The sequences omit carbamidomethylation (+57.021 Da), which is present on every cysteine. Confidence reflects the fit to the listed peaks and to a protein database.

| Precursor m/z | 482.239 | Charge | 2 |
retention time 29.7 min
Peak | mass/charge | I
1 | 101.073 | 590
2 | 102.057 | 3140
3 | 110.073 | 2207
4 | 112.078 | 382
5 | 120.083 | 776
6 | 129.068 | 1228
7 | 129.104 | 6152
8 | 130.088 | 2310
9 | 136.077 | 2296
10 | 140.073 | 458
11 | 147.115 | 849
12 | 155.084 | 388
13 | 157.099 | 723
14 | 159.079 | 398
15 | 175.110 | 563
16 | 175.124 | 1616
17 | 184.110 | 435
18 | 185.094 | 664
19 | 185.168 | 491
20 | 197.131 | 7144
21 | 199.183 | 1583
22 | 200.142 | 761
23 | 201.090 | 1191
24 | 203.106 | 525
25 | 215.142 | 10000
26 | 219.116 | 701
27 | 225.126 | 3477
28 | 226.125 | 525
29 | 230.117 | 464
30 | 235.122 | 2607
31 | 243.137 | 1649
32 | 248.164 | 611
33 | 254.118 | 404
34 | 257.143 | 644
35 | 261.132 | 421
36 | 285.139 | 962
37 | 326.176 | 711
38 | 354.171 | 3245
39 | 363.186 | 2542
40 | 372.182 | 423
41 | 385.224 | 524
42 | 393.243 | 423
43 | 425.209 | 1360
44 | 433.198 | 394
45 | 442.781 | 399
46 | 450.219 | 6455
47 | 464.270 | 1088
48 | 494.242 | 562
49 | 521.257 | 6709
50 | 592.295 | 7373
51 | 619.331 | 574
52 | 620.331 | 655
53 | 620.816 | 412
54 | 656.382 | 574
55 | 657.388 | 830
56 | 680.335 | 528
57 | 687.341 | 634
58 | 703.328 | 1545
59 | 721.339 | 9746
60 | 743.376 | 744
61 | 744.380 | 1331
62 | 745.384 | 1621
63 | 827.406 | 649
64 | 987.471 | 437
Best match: EIEAASGMR - secure
PTMs: none | Monoisotopic mass: 962.4491 Da | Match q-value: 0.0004 | Protein's organism: Carnobacterium maltaromaticum | Order not fixed by the main ion series: E1-I2, G7-M8
Peaks accounted for: 102.057 [a1], 159.079 [AS internal], 175.124 [y1], 201.090 [EA internal], 215.142 [a2], 225.126 [b2-H2O], 230.117 [AAS internal], 243.137 [b2], 261.132 [y5++], 354.171 [b3-H2O], 363.186 [y3], 372.182 [b3], 425.209 [b4-H2O], 450.219 [y4], 521.257 [y5], 592.295 [y6], 703.328 [y7-H2O], 721.339 [y7]

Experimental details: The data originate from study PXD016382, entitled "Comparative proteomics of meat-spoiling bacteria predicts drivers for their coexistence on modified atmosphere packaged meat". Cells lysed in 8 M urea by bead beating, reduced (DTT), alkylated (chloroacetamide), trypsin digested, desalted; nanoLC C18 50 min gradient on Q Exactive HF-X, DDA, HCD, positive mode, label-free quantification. The digestion used trypsin. Run on Q Exactive HF-X, fragmented with HCD.